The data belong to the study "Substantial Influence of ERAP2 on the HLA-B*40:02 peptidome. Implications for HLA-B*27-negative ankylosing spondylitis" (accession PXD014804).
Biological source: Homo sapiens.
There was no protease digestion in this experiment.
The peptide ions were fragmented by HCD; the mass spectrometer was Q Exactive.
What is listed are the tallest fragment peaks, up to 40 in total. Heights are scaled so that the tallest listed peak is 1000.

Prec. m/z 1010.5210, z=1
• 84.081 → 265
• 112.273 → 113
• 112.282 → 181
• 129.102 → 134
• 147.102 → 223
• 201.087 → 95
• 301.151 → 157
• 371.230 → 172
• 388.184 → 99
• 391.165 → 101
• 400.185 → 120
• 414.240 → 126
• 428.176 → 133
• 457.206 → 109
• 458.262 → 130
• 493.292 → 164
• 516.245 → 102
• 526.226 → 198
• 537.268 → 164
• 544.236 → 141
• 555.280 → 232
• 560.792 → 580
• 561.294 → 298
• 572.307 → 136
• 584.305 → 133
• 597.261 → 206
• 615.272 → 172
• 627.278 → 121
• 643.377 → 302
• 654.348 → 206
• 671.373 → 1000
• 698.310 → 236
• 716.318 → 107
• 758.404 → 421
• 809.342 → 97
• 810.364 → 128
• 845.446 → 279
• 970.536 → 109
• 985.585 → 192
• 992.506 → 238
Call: KEISNVSSF (confidence 0.99)
Formula: C44H71N11O16 | Backbone bonds with an ion: 6 of 8 | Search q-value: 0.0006 | Protein's organism: Homo sapiens | Stretches of unproven order: K1-I3
Ion assignments: {"K-NH3 immonium": 84.081, "int. SNV": 301.151, "b3": 371.230, "int. SNVS": 388.184, "b4": 458.262, "b5-NH3": 555.280, "b5": 572.307, "a6": 643.377, "b6-NH3": 654.348, "b6": 671.373, "b7": 758.404, "b8": 845.446, "p-H2O": 992.506}